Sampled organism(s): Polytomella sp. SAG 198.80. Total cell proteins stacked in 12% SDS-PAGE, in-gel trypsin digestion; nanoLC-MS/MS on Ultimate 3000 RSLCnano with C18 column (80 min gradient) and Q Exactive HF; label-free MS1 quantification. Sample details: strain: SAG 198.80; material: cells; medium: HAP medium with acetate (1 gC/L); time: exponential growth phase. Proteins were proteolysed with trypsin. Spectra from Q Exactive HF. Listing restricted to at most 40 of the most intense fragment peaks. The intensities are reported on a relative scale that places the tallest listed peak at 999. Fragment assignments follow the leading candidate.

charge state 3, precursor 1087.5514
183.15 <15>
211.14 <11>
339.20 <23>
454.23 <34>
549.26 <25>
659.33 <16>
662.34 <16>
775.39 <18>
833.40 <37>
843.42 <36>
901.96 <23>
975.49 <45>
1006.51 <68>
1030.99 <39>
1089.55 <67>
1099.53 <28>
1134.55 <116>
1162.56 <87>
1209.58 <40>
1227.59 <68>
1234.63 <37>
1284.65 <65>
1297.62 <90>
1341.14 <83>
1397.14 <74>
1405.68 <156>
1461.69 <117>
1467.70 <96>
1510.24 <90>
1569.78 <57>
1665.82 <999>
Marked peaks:
int(IP-CO)	183.15
int(IP)	211.14
b4	339.20
int(PLQD)	454.23
y5	549.26
y6	662.34
y16++	833.40
y17++	901.96
y18++	975.49
y9	1006.51
y19-NH3++	1030.99
y11	1134.55
y21++	1162.56
y12	1297.62
y24++	1341.14
y26++	1461.69
y14	1467.70
y27++	1510.24
y16	1665.82
Call: AGIPLQDLEFVQFHPTGIYGAGC(pam)LITEGSR
P(correct): 0.35
Close rivals: none found